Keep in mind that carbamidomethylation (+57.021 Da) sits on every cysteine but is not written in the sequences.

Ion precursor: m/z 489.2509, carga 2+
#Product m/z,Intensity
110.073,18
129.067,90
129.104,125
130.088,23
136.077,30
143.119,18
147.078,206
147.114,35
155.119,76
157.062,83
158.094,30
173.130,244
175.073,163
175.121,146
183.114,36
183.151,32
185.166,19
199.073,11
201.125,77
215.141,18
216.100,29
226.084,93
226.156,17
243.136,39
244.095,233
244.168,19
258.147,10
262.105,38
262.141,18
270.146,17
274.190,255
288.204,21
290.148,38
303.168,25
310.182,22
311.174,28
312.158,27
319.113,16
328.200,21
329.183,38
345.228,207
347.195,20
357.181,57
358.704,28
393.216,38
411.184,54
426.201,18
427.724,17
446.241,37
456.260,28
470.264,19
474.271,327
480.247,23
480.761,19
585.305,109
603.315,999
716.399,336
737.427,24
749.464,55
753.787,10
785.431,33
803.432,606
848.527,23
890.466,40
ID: SSSIEEGLR 99%
Monoisotopic mass: 976.4825 Da; Share of listed intensity explained: 74%; Measured neutral mass: 976.487 Da; Residues the ladder does not order: none
Matched peaks:
603.315,y5
803.432,y7
716.399,y6
474.271,y4
173.130,int SI-CO
244.095,b3-H2O
345.228,y3
147.078,a2
175.073,b2
175.121,y1
585.305,y5-H2O
157.062,b2-H2O
201.125,int SI
357.181,b4-H2O
890.466,y8
243.136,int IE
262.105,b3
393.216,y7-H2O(2+)
183.114,int SI-H2O
158.094,y1-NH3
358.704,y6(2+)
456.260,y4-H2O
480.247,precursor-H2O(2+)
288.204,y2
328.200,y3-NH3
215.141,int IE-CO

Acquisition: Taxonomy: Homo sapiens. Spectra were acquired by HCD fragmentation.